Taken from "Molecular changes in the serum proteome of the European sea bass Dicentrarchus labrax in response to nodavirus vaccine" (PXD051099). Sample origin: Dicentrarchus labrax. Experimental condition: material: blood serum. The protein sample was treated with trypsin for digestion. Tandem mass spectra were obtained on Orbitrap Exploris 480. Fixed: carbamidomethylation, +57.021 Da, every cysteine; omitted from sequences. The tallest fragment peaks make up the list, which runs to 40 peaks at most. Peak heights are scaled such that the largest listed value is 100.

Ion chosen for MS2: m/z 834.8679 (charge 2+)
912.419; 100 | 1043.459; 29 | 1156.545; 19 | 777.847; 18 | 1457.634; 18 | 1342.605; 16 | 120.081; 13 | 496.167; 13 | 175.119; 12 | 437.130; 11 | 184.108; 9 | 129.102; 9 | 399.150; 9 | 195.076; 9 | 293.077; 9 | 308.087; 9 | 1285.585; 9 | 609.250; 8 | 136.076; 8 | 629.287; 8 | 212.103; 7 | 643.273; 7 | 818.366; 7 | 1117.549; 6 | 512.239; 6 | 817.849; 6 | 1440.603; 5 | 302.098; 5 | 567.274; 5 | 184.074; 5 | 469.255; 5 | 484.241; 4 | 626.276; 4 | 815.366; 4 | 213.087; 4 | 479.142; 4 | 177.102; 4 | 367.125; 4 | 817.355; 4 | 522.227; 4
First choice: NPDGELMPWCFFR
Confidence: confident
Modifications: only the fixed ones
Formula: C76H105N19O20S2
Monoisotopic mass: 1667.7225 Da
Error: -0.7 ppm
Intensity explained: 79%
Backbone bonds with an ion: 11 of 12
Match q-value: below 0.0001
Order not shown by the fragments: none
Peak annotations:
912.419; 100 "y6" | 1043.459; 29 "y7" | 1156.545; 19 "y8" | 777.847; 18 "y12^2+" | 1457.634; 18 "y11" | 1342.605; 16 "y10" | 120.081; 13 "Imm-F" | 496.167; 13 "b5-17" | 175.119; 12 "y1" | 437.130; 11 "?" | 184.108; 9 "a2" | 129.102; 9 "?" | 399.150; 9 "internal PDGE" | 195.076; 9 "b2-17" | 293.077; 9 "?" | 308.087; 9 "?" | 1285.585; 9 "y9" | 609.250; 8 "b6-17" | 136.076; 8 "?" | 629.287; 8 "y4" | 212.103; 7 "b2" | 643.273; 7 "internal PDGELM" | 818.366; 7 "?" | 1117.549; 6 "?" | 512.239; 6 "internal PDGEL" | 817.849; 6 "?" | 1440.603; 5 "y11-17" | 302.098; 5 "internal DGE" | 567.274; 5 "?" | 184.074; 5 "?" | 469.255; 5 "y3" | 484.241; 4 "?" | 626.276; 4 "b6" | 815.366; 4 "y5" | 213.087; 4 "internal PD" | 479.142; 4 "?" | 177.102; 4 "?" | 367.125; 4 "b4-17" | 817.355; 4 "?" | 522.227; 4 "?"